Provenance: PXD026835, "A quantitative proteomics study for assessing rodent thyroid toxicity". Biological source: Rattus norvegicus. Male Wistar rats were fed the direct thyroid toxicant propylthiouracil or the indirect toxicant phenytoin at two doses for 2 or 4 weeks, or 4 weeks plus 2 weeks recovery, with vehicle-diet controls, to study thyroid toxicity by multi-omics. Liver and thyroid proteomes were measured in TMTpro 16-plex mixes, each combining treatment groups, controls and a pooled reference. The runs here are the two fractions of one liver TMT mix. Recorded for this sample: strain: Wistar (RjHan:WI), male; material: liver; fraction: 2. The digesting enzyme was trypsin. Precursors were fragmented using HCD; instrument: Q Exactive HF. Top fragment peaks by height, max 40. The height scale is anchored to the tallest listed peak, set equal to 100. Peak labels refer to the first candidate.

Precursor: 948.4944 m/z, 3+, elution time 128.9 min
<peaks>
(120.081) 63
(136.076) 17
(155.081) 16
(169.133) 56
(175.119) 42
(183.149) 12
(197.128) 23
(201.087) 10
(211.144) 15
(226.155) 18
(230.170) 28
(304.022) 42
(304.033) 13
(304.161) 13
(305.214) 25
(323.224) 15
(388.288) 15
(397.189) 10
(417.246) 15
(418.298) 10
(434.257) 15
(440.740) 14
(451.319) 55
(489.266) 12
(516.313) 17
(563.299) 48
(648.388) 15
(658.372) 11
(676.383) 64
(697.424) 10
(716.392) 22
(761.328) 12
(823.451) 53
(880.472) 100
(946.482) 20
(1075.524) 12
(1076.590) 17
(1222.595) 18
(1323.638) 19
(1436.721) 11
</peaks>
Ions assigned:
175.119: y1
304.161: y2
417.246: y3
516.313: y4
716.392: y6
946.482: y8
1075.524: y9
1222.595: y10
1323.638: y11
1436.721: y12
434.257: b1
563.299: b2
676.383: b3
823.451: b4
880.472: b5
1076.590: b7
658.372: b3-H2O
648.388: a3
155.081: int. GP
169.133: int. PV-CO
197.128: int. PV
201.087: int. EA
120.081: F immonium
305.214: whole tag
Match: (tmtpro)-EEIFGPVMSILTFETEAEVLER
Estimated probability: 99%
PTMs: a TMTpro tag on the N-terminus | Calculated monoisotopic mass: 2842.4635 Da | Precursor error: -0.7 ppm | Bond coverage: 16 of 21 | Taxon: Rattus norvegicus | Observed mass: 2842.461 Da | Stretches of unproven order: P6-V7, M8-I10, T15-E16, A17-E18